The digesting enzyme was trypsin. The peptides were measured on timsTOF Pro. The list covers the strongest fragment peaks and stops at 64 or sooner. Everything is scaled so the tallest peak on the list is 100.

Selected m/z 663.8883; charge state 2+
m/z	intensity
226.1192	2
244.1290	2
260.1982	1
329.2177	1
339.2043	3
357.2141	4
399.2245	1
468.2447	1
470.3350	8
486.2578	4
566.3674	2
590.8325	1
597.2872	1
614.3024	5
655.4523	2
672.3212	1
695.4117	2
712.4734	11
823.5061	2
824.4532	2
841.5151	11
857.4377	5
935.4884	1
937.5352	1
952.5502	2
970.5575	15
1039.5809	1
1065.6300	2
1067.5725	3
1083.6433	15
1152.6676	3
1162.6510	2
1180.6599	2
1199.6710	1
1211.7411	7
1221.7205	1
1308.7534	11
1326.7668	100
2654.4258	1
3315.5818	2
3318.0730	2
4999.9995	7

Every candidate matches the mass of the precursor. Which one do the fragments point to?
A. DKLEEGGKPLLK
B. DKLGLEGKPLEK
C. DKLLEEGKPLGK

A, that is, DKLEEGGKPLLK.

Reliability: high, 99%
Annotation: 226.1192 [b2-H2O] | 244.1290 [b2] | 260.1982 [y2] | 329.2177 [a3] | 339.2043 [b3-H2O] | 357.2141 [b3] | 468.2447 [b4-H2O] | 470.3350 [y4] | 486.2578 [b4] | 590.8325 [b11 2+] | 597.2872 [b5-H2O] | 655.4523 [y6] | 672.3212 [b6] | 712.4734 [y7] | 823.5061 [y8-H2O] | 841.5151 [y8] | 857.4377 [b8] | 952.5502 [y9-H2O] | 970.5575 [y9] | 1039.5809 [a10] | 1065.6300 [y10-H2O] | 1067.5725 [b10] | 1083.6433 [y10] | 1152.6676 [a11] | 1162.6510 [b11-H2O] | 1180.6599 [b11] | 1211.7411 [y11] | 1326.7668 [prec]